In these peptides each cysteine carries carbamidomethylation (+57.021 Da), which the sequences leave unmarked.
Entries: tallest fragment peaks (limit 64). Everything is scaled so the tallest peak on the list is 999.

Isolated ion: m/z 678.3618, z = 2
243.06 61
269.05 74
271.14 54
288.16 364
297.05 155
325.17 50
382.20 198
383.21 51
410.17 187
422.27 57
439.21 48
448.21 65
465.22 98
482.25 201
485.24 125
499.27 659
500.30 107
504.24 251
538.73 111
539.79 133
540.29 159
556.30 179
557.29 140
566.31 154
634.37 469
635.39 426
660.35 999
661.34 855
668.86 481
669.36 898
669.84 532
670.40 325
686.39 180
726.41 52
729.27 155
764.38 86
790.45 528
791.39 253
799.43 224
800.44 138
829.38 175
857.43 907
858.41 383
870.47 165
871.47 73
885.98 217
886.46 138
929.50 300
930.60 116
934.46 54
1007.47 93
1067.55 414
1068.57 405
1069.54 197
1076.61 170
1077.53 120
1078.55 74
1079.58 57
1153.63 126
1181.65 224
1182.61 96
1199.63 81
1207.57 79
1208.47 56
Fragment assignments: y2 +LR at 288.16, y4 +PN at 499.27, y6 +YQ at 790.45, b4 at 297.05, b5 +I at 410.17, b6 +R at 566.31, b7 +Y at 729.27, b8 +Q at 857.43, b11 +PNL at 1181.65, y2-NH3 at 271.14, y4-NH3 at 482.25, y7-NH3 at 929.50, a4 at 269.05, a5 at 382.20, a11 at 1153.63, precursor-H2O++ at 669.36, y4 isotope at 500.30, y6 isotope at 791.39, b8 isotope at 858.41, y7-NH3 isotope at 930.60, b11 isotope at 1182.61
Rank 1: [Gln->pyro-Glu]-QGGAIRYQPNLR (90%)
Modifications: cyclisation to pyroglutamate on the N-terminus; Share of listed intensity explained: 41%; Source protein: DNA-directed RNA polymerase subunit beta' (rpoC, A0A1E7YXM4); Organism: Acidithiobacillus caldus; Observed mass: 1354.709 Da; Order not shown by the fragments: Q1-A4, P9-N10

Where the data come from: Source species: Acidithiobacillus caldus. Sample details: material: planktonic cells. Digestion protease: trypsin. The instrument used was LTQ Orbitrap Elite. Fragment tolerance: 0.5 m/z.